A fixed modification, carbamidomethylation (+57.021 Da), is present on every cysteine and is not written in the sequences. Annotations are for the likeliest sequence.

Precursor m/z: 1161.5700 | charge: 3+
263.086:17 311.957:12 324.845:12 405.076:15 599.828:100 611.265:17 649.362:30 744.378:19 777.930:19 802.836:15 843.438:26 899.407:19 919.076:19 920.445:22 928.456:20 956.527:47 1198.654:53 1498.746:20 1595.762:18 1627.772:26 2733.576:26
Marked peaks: y2 (263.086); b10^2 (599.828); b11^2 (649.362); b6 (744.378); b13^2 (777.930); b7 (843.438); y8 (920.445); b16^2 (928.456); b8 (956.527); b10 (1198.654); y14 (1627.772)
Shortlist:
* LIHQDHVLLEVEQGEDPTLCVHPNYVIADE [90%]
Chemical formula: C153H236N40O51S
Calculated mass: 3481.6824 Da
Explained intensity: 69%
Cleavages seen: 9 of 29
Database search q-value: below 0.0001
From protein: DNA replication licensing factor mcm-6 (mcm-6, P34647)
Observed mass: 3481.688 Da

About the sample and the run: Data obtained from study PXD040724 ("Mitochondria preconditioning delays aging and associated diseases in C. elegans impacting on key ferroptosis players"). In terms of species, the sample is from Caenorhabditis elegans. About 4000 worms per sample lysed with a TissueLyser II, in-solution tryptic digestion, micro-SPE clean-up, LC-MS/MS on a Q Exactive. The sample: material: whole worms; extract: tryptic digest of worm lysate. Digestion was done with trypsin. The spectra were recorded on Q Exactive.